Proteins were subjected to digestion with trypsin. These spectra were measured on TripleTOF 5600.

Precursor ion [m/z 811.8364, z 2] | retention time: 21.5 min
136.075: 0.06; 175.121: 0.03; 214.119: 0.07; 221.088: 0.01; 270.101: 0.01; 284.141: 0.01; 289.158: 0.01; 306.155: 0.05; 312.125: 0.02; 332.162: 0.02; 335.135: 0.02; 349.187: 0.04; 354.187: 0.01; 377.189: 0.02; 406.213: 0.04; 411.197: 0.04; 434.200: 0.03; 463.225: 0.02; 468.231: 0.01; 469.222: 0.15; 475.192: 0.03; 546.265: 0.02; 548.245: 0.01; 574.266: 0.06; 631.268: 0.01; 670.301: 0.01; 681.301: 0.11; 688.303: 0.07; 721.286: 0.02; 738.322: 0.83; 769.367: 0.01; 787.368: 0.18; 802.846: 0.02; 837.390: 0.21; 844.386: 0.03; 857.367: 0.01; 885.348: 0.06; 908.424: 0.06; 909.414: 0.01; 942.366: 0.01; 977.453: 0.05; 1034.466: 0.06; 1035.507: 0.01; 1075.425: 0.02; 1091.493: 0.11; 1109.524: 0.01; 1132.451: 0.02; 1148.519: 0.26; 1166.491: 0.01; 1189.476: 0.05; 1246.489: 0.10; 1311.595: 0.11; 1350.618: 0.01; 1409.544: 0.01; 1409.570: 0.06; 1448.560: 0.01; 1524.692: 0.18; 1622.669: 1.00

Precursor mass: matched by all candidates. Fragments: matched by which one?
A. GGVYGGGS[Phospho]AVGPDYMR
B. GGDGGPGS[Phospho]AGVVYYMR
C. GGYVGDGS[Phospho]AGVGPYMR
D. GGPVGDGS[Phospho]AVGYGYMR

A - GGVYGGGS[Phospho]AVGPDYMR. How many b and y ions match? 19 for A, 4 for B, 8 for C and 4 for D.

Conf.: 99%
Assigned peaks:
ion	m/z
imm(Y)	136.08
y1	175.12
b3	214.12
y2	306.16
int YGGG	335.14
a4	349.19
b4	377.19
b5	434.20
y3	469.22
b7	548.25
y5	681.30
b9-98	688.30
y6-17	721.29
y6	738.32
b10-98	787.37
precursor-18^2+	802.85
y7	837.39
b11-98	844.39
b10	885.35
y8	908.42
b11	942.37
y9-98	977.45
y10-98	1034.47
y9	1075.43
y11-98	1091.49
y10	1132.45
y12-98	1148.52
y11	1189.48
y12	1246.49
y13-98	1311.60
y13	1409.54
b15	1448.56
precursor	1622.67